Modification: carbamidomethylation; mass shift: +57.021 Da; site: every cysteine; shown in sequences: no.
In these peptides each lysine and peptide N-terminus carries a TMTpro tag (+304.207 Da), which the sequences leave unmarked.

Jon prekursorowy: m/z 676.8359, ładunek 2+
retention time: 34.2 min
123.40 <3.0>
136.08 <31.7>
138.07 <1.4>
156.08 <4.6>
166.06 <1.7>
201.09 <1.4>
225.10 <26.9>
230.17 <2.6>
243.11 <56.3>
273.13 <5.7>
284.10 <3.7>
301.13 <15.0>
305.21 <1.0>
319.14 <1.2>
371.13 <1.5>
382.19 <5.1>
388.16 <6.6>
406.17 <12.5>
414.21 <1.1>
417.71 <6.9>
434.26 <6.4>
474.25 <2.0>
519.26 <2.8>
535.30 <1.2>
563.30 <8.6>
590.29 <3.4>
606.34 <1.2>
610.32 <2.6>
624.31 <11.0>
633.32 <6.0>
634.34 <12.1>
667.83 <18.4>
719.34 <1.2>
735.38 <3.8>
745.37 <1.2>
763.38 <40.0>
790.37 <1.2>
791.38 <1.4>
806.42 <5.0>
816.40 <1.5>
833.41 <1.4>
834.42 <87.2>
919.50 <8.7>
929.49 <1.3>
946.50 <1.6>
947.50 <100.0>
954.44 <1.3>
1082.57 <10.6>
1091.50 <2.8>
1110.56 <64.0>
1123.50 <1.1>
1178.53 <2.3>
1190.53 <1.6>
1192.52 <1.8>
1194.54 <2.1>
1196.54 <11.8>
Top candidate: EEAEALYHS
Confidence: 99%
PTMs: only the fixed ones
Monoisotopic mass: 1351.6581 Da
Precursor error: -0.6 ppm
Bond coverage: 8 of 8
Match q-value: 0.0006
Species: Homo sapiens
Observed mass: 1351.657 Da
Peptide ends: one end was not made by the enzyme
Order not shown by the fragments: none
Annotation: 136.08 = imm(Y), 201.09 = EA internal, 225.10 = y2-H2O, 243.11 = y2, 273.13 = YH-CO internal, 301.13 = YH internal, 305.21 = intact tag, 388.16 = y3-H2O, 406.17 = y3, 414.21 = LYH internal, 434.26 = b1, 519.26 = y4, 535.30 = a2, 563.30 = b2, 590.29 = y5, 606.34 = a3, 624.31 = b8^2, 634.34 = b3, 667.83 = prec-H2O^2, 719.34 = y6, 735.38 = a4, 745.37 = b4-H2O, 763.38 = b4, 790.37 = y7, 806.42 = a5, 816.40 = b5-H2O, 834.42 = b5, 919.50 = a6, 929.49 = b6-H2O, 947.50 = b6, 1082.57 = a7, 1110.56 = b7

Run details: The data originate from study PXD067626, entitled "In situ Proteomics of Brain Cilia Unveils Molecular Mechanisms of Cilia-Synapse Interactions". The biological source of the sample is Mus musculus. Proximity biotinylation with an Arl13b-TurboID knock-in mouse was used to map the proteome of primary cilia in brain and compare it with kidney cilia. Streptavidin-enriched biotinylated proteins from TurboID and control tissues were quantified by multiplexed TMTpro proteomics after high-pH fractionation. Recorded for this sample: extract: streptavidin-enriched biotinylated proteins; fraction: fraction 1. Protease: trypsin. Fragmentation used: HCD.